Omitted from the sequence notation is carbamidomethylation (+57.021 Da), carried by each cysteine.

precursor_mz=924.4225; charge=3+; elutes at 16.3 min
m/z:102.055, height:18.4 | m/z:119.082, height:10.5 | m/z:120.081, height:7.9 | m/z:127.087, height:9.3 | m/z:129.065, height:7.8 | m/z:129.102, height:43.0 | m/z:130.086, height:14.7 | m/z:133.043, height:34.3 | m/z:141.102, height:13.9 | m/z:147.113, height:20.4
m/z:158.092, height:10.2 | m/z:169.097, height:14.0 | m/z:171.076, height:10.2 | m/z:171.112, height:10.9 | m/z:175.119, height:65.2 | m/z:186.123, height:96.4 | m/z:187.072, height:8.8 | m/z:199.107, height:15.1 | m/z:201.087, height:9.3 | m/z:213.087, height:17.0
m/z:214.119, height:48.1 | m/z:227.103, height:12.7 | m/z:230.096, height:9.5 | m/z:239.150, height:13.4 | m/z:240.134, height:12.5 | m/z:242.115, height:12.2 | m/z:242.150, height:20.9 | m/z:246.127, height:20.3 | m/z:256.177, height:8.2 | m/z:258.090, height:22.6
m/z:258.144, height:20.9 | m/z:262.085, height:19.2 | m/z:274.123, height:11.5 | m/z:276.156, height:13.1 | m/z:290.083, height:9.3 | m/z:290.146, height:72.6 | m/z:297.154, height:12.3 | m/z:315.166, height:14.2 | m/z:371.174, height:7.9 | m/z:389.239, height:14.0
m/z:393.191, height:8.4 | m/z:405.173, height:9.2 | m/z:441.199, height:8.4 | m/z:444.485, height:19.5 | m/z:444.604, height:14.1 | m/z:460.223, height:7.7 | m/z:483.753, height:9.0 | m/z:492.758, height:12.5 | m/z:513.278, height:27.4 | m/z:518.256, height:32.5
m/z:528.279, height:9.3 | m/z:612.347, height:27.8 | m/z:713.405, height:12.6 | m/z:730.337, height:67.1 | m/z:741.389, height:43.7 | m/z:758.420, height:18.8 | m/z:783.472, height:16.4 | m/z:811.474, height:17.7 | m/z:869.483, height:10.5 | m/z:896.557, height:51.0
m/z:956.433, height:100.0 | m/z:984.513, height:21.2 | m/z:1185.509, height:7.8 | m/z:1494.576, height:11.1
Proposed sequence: VRQEVEKDAEECLNDPEPDLDDR
Confidence: firm, 99%
Precursor mass error: +3.8 ppm
Measured neutral mass: 2770.246 Da
Residues whose order the peaks leave open: V1-R2, Q3-E4, E10-L13, N14-D15, P16-E17, P18-D19
Marked peaks:
m/z:102.055, height:18.4, ann:imm(E) | m/z:119.082, height:10.5, ann:n/a | m/z:120.081, height:7.9, ann:b2-NH3++ | m/z:127.087, height:9.3, ann:n/a | m/z:129.065, height:7.8, ann:n/a | m/z:129.102, height:43.0, ann:n/a | m/z:130.086, height:14.7, ann:n/a | m/z:133.043, height:34.3, ann:imm(C(cam)) | m/z:141.102, height:13.9, ann:n/a | m/z:147.113, height:20.4, ann:n/a
m/z:158.092, height:10.2, ann:y1-NH3 | m/z:169.097, height:14.0, ann:n/a | m/z:171.076, height:10.2, ann:n/a | m/z:171.112, height:10.9, ann:n/a | m/z:175.119, height:65.2, ann:y1 | m/z:186.123, height:96.4, ann:n/a | m/z:187.072, height:8.8, ann:internal-DA | m/z:199.107, height:15.1, ann:internal-PE-CO | m/z:201.087, height:9.3, ann:internal-AE | m/z:213.087, height:17.0, ann:internal-DP
m/z:214.119, height:48.1, ann:n/a | m/z:227.103, height:12.7, ann:internal-PE | m/z:230.096, height:9.5, ann:n/a | m/z:239.150, height:13.4, ann:b2-NH3 | m/z:240.134, height:12.5, ann:internal-EK-H2O | m/z:242.115, height:12.2, ann:n/a | m/z:242.150, height:20.9, ann:n/a | m/z:246.127, height:20.3, ann:internal-CL-CO | m/z:256.177, height:8.2, ann:b2 | m/z:258.090, height:22.6, ann:n/a
m/z:258.144, height:20.9, ann:internal-EK | m/z:262.085, height:19.2, ann:internal-EC-CO | m/z:274.123, height:11.5, ann:internal-CL | m/z:276.156, height:13.1, ann:n/a | m/z:290.083, height:9.3, ann:internal-EC | m/z:290.146, height:72.6, ann:y2 | m/z:297.154, height:12.3, ann:n/a | m/z:315.166, height:14.2, ann:internal-KDA | m/z:371.174, height:7.9, ann:n/a | m/z:389.239, height:14.0, ann:n/a
m/z:393.191, height:8.4, ann:n/a | m/z:405.173, height:9.2, ann:y3 | m/z:441.199, height:8.4, ann:internal-PDLD | m/z:444.485, height:19.5, ann:n/a | m/z:444.604, height:14.1, ann:n/a | m/z:460.223, height:7.7, ann:n/a | m/z:483.753, height:9.0, ann:b8-H2O++ | m/z:492.758, height:12.5, ann:b8++ | m/z:513.278, height:27.4, ann:b4 | m/z:518.256, height:32.5, ann:y4
m/z:528.279, height:9.3, ann:b9++ | m/z:612.347, height:27.8, ann:b5 | m/z:713.405, height:12.6, ann:n/a | m/z:730.337, height:67.1, ann:y6 | m/z:741.389, height:43.7, ann:b6 | m/z:758.420, height:18.8, ann:n/a | m/z:783.472, height:16.4, ann:n/a | m/z:811.474, height:17.7, ann:n/a | m/z:869.483, height:10.5, ann:b7 | m/z:896.557, height:51.0, ann:n/a
m/z:956.433, height:100.0, ann:y8 | m/z:984.513, height:21.2, ann:b8 | m/z:1185.509, height:7.8, ann:y10 | m/z:1494.576, height:11.1, ann:n/a

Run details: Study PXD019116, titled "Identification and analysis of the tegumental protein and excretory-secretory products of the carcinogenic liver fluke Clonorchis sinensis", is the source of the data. Organisms in this study: Rattus norvegicus and Clonorchis sinensis. Conditions of this sample: time: adult stage. For digestion, trypsin was used. Acquisition was done on LTQ Orbitrap Elite.